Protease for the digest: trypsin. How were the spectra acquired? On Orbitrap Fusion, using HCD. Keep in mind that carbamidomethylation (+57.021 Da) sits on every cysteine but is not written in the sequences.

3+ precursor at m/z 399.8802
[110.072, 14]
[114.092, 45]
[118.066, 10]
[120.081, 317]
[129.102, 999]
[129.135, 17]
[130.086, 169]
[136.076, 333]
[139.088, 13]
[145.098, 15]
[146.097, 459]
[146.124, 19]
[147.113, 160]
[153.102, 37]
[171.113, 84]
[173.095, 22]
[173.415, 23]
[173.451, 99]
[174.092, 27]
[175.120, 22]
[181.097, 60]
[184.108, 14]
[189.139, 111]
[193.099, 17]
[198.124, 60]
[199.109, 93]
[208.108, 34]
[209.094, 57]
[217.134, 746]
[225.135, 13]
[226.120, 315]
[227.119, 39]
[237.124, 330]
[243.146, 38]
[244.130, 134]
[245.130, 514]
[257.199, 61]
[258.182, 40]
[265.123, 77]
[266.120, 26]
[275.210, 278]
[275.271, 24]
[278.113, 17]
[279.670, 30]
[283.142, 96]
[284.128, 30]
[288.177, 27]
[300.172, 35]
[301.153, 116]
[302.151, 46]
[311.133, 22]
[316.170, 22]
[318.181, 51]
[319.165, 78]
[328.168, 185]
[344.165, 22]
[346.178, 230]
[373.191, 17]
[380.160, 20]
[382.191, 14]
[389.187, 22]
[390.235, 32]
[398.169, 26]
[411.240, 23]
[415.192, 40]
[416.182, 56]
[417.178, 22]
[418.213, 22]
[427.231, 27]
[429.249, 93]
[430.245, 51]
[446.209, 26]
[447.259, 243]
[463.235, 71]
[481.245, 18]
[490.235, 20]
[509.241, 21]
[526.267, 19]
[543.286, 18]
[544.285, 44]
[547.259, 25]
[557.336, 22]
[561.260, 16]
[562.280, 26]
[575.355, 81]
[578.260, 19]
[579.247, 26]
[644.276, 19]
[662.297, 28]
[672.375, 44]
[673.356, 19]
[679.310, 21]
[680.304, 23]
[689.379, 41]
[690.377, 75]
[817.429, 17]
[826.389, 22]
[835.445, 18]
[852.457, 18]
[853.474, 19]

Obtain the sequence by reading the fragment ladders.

The precursor's neutral mass is 1196.619 Da, given m/z 399.8802 and charge 3+.

Start at 19.018 (water plus a proton) and follow the y series from the C-terminus:
y1 147.113: +128.095 = K
y2 275.210: +128.097 = K
y3 390.235: +115.025 = D
y4 447.259: +57.024 = G
y5 575.355: +128.096 = K
y7 852.457: +277.102 = a gap that could be N + Y
Gap between the last y ion and the whole peptide (MH+): 345.17 = a stretch that the mass alone does not identify

b-ion series, N-terminus onward, starting at 1.007 (a proton):
b1 174.092: +173.085 = F with the terminal +26.02
b2 245.130: +71.038 = A
b3 346.178: +101.048 = T
b4 509.241: +163.063 = Y

Given the precursor mass, the b ion at 509.241 and the y ion at 575.355 break bonds that are 114.04 apart: N

Matched peptide: [Delta:H(2)C(2)]-FATYNKGDKK. Calculated mass: 1196.619 Da.

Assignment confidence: fairly high, 85%
Fragment assignments:
120.081: imm F
129.102: y1-H2O
130.086: y1-NH3
136.076: imm Y
146.097: a1
147.113: y1
174.092: b1
217.134: a2
227.119: b2-H2O
243.146: NK internal
244.130: DK internal
245.130: b2
257.199: y2-H2O
258.182: y2-NH3
275.210: y2
278.113: YN internal
279.670: y5-NH3++
288.177: y5++
301.153: KGD internal
318.181: a3
328.168: b3-H2O
346.178: b3
390.235: y3
415.192: NKGD internal
429.249: y4-H2O
447.259: y4
463.235: YNKG internal
481.245: a4
509.241: b4
526.267: b9++
557.336: y5-H2O
575.355: y5
672.375: y6-NH3
835.445: y7-NH3
852.457: y7